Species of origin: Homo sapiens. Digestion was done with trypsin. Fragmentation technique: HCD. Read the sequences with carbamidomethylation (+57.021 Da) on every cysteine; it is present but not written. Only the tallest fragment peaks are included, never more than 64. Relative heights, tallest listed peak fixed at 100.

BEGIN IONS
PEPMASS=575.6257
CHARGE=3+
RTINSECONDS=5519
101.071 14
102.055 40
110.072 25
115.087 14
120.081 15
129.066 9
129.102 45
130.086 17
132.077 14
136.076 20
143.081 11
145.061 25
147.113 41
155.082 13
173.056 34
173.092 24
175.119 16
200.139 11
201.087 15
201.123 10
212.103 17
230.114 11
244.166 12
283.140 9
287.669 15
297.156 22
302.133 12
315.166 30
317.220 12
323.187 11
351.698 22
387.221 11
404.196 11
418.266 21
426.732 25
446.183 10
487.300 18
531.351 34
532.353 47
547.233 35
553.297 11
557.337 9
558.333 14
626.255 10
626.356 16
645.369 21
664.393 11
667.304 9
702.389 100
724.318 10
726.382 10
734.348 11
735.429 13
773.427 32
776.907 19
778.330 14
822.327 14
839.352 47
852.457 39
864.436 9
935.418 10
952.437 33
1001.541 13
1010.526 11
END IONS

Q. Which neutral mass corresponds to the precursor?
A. The calculation (m/z − 1.00728) × 3 returns 1723.855 Da.

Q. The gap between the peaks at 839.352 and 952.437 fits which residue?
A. Between the peaks lies a gap of 113.085, matching leucine or isoleucine (L/I), for which the residue mass is 113.084.

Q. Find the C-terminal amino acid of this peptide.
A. Lysine (K)

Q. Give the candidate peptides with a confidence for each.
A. [+43.0058]-ETAEHLDLAGASSRPK
Match confidence: 0.99

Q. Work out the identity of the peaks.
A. int. AG-CO 101.071 | imm E 102.055 | imm H 110.072 | int. AG 129.066 | y1-H2O 129.102 | y1-NH3 130.086 | a1 145.061 | y1 147.113 | int. TA-H2O 155.082 | b1 173.056 | int. TA 173.092 | int. AE 201.087 | y2 244.166 | y5 2+ 287.669 | int. TAE 302.133 | y6 2+ 323.187 | y7 2+ 351.698 | y8 2+ 387.221 | y4 487.300 | y6 645.369 | y7 702.389 | y14 2+ 726.382 | y8 773.427 | y15 2+ 776.907 | b7 839.352 | b8 952.437 | y10 1001.541

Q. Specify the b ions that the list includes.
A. b1, b7 and b8.

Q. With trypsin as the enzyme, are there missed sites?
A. No missed sites.

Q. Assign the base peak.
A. The peak at m/z 702.389 is the ion y7, which here means the last 7 residues (GASSRPK), charge 1+.

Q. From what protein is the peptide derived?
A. Liprin-beta-1 (PPFIBP1, Q86W92), residues 550 to 565.